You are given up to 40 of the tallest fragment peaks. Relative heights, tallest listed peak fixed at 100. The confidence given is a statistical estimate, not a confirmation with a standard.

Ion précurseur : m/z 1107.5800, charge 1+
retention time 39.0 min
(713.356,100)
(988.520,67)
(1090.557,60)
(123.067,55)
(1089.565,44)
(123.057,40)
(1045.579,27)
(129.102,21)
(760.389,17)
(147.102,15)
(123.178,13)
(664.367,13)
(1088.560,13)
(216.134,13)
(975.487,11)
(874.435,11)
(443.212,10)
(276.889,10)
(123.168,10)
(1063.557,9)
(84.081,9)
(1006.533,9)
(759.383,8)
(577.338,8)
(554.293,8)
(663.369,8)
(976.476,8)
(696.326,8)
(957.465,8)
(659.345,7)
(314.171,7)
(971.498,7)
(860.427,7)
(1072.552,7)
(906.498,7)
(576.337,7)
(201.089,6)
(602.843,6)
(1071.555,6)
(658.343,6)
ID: REIAQDFKT (90%)
Precursor mass error: +0.6 ppm | Intensity explained: 44% | Order not shown by the fragments: R1-D6
Fragment assignments: Imm-K-NH3 = 84.081 | int. EIA = 314.171 | b6-NH3 = 696.326 | b6 = 713.356 | b7 = 860.427 | b8-NH3 = 971.498 | b8 = 988.520 | p-H2O = 1089.565 | p-NH3 = 1090.557

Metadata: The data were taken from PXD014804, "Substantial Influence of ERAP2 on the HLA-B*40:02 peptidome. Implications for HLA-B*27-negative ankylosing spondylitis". The origin of the sample is Homo sapiens. Sample conditions: strain: HMy2.C1R transfected with HLA-B*40:02; material: B lymphoblastoid cells; extract: HLA class I-bound peptides (W6/32 immunoaffinity, acid elution). Proteolytic digestion was not part of the sample preparation. Spectra were recorded on Q Exactive using HCD fragmentation.